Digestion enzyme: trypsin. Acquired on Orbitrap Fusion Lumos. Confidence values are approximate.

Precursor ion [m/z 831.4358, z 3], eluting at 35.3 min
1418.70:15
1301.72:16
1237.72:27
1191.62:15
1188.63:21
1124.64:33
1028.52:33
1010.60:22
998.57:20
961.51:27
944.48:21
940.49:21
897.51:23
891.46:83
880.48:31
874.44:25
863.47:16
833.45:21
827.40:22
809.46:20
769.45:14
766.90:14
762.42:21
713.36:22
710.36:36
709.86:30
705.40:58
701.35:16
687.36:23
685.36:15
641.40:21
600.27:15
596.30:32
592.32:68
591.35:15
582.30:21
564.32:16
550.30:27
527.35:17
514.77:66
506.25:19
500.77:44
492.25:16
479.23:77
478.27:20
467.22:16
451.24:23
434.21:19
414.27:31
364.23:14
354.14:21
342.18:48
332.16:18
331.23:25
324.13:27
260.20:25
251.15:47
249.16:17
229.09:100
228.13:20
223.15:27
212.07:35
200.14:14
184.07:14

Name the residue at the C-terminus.
K, that is, lysine.

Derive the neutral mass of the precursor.
2491.286 Da = 3 × (m/z − 1.00728).

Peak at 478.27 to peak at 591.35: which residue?
The peaks are 113.08 apart, matching leucine or isoleucine (L/I) with residue mass 113.08.

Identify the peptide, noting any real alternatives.
NNLHIIGEHYLNIQQNLM[+15.9949]ALK (0.99)

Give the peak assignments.
229.09: b2
891.46: b8
479.23: b4
592.32: b5
514.77: b9^2
705.40: b6
342.18: b3
251.15: internal-LH
710.36: b12^2 isotope
212.07: b2-NH3
1028.52: b9
1124.64: y10-CH4SO
596.30: b10^2
414.27: y4-CH4SO
709.86: b12^2
961.51: y8
223.15: internal-LH-CO
324.13: internal-GEH
1237.72: y11-CH4SO
260.20: y2
331.23: y3
874.44: b8-NH3
897.51: y8-CH4SO
451.24: a4
1010.60: y9-CH4SO
833.45: y7
762.42: b7
944.48: y8-NH3
641.40: y6-CH4SO
1188.63: y10
478.27: y4
228.13: internal-NL
506.25: b9-NH3^2
332.16: internal-LM[+15.9949]A
527.35: y5-CH4SO
863.47: a8
564.32: a5
1301.72: y11
701.35: b12-NH3^2
591.35: y5
1418.70: b12
200.14: internal-NL-CO
769.45: y7-CH4SO
364.23: internal-LHI

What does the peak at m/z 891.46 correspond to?
The annotation at m/z 891.46 is b8, which stands for the first 8 residues (NNLHIIGE), charge 1+.

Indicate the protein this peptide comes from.
prephenate dehydratase (Fjoh_0517, A5FML6), residues 72 to 92.

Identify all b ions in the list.
b2, b3, b4, b5, b6, b7, b8, b9, b10 and b12.

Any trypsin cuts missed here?
None.